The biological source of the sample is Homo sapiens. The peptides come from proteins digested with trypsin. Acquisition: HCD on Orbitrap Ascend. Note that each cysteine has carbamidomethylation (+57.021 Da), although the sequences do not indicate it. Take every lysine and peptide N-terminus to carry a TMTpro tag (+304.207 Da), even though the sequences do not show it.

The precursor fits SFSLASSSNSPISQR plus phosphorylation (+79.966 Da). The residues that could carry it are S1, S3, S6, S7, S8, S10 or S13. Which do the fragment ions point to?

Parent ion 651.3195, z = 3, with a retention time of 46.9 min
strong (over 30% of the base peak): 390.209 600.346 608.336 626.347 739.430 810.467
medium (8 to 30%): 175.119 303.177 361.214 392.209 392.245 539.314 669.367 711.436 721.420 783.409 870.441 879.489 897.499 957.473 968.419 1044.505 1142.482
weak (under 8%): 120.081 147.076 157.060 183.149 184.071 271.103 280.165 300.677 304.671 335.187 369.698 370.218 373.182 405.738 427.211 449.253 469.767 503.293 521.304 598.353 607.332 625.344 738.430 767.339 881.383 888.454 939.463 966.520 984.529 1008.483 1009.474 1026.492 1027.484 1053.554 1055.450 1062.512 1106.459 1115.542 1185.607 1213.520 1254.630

Fits S10, not S8: y6 at 767.339, y7 at 881.383 and b9 at 1185.607. Ion(s) y6 at 767.339, y7 at 881.383 and y8 at 968.419: match for S10, no match for S7. The evidence from y3 at 390.209, y4 at 503.293 and y5 at 600.346 fits S10 and not S13. The site turns out to be S10: SFSLASSSNS[Phospho]PISQR.

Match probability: 0.99
Peak labels: 175.12 -> y1, 303.18 -> y2, 390.21 -> y3, 503.29 -> y4, 600.35 -> y5, 300.68 -> y5++, 767.34 -> y6, 881.38 -> y7, 968.42 -> y8, 1055.45 -> y9, 1142.48 -> y10, 1213.52 -> y11, 392.25 -> b1, 539.31 -> b2, 626.35 -> b3, 739.43 -> b4, 810.47 -> b5, 897.50 -> b6, 984.53 -> b7, 1185.61 -> b9, 373.18 -> y3-NH3, 669.37 -> y6-H3PO4, 335.19 -> y6-H3PO4++, 783.41 -> y7-H3PO4, 392.21 -> y7-H3PO4++, 870.44 -> y8-H3PO4, 957.47 -> y9-H3PO4, 1044.51 -> y10-H3PO4, 1115.54 -> y11-H3PO4, 521.30 -> b2-H2O, 608.34 -> b3-H2O, 721.42 -> b4-H2O, 879.49 -> b6-H2O, 966.52 -> b7-H2O, 1053.55 -> b8-H2O, 1254.63 -> b10-H3PO4, 598.35 -> a3, 711.44 -> a4, 120.08 -> Imm-F